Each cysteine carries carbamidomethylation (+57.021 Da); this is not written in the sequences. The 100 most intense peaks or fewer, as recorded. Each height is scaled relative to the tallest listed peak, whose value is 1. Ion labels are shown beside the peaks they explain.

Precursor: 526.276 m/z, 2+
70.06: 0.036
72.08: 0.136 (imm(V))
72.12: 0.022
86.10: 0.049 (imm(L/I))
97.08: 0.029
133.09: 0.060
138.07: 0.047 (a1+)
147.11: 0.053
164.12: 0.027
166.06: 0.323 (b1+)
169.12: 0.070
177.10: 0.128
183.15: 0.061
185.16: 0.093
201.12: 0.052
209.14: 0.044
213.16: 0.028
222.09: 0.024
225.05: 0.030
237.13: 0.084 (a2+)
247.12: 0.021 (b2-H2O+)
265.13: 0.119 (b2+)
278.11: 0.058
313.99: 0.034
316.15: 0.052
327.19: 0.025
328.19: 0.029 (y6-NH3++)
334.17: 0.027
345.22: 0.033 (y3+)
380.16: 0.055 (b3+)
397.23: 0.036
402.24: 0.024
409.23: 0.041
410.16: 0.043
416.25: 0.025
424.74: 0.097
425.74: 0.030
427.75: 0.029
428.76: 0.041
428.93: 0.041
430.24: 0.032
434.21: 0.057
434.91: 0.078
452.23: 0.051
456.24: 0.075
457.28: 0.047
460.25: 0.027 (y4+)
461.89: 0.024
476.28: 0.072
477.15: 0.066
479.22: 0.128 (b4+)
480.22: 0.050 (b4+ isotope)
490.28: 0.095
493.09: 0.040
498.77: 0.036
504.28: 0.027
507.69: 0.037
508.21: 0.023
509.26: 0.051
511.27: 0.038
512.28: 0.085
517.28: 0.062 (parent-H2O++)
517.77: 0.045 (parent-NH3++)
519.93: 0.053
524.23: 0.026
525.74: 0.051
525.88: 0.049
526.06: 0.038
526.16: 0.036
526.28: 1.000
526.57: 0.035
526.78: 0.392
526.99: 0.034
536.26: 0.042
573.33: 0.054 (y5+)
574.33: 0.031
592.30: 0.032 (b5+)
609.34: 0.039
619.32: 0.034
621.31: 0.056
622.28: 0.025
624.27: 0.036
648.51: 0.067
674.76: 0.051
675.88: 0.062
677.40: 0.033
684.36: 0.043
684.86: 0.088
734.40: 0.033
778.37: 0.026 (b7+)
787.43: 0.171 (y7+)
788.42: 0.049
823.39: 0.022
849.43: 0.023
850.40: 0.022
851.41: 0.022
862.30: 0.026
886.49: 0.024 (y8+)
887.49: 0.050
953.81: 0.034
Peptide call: (fo)-HVDVLDAVR - 85%; another sequence or form - 15%
Modifications: formylation on the N-terminus
Molecular formula: C45H74N14O15
Bonds covered: 7 of 8
Neutral mass: 1050.537 Da

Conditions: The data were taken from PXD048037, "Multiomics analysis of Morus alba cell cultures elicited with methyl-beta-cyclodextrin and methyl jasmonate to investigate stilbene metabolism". Organism(s): Morus alba. Conditions of this sample: material: suspension culture cells; extract: total protein, phenol extraction, tryptic digest; time: 24 h. Peptides were produced with trypsin as the protease. Tandem mass spectra were obtained on 6550 iFunnel Q-TOF LC/MS by means of CID fragmentation.